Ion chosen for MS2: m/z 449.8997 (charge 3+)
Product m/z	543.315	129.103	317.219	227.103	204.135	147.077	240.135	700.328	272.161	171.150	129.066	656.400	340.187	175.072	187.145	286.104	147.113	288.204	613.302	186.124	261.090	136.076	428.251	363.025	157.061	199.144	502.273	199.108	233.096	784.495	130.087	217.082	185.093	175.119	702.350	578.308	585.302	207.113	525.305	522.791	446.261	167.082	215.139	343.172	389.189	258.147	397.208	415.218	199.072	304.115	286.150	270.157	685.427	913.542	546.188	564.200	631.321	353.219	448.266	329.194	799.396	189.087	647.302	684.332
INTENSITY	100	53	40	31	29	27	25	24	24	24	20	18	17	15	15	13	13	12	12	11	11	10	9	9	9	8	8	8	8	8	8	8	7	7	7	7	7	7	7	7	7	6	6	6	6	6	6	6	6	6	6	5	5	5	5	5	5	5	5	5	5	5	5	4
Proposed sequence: SSEMEKIPEIGK - 99%
Mods: none
Formula: C57H98N14O21S
Intensity explained: 70%
From protein: C-type lectin domain family 12 member A (CLEC12A, Q5QGZ9)
Organism: Homo sapiens
Observed mass: 1346.677 Da
Stretches of unproven order: none
Matched peaks: y(5)+ (543.315); y(1)-H2O+ (129.103); y(3)+ (317.219); PE internal (227.103); y(2)+ (204.135); a(2)+ (147.077); EK-H2O internal (240.135); y(5)++ (272.161); y(6)+ (656.400); IPE internal (340.187); b(2)+ (175.072); b(3)-H2O+ (286.104); y(1)+ (147.113); y(2)-H2O+ (186.124); EM internal (261.090); y(4)-H2O+ (428.251); b(2)-H2O+ (157.061); MEKI internal (502.273); PE-CO internal (199.108); EM-CO internal (233.096); y(7)+ (784.495); y(1)-NH3+ (130.087); SE internal (217.082); y(10)-H2O++ (578.308); y(5)-H2O+ (525.305); y(9)++ (522.791); y(4)+ (446.261); MEK internal (389.189); EK internal (258.147); PEIG internal (397.208); SE-H2O internal (199.072); b(3)+ (304.115); y(8)+ (913.542); b(5)-H2O+ (546.188); b(5)+ (564.200); y(8)-H2O++ (448.266); SE-CO internal (189.087)

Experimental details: Taxonomy: Homo sapiens. Fragmentation was carried out by HCD.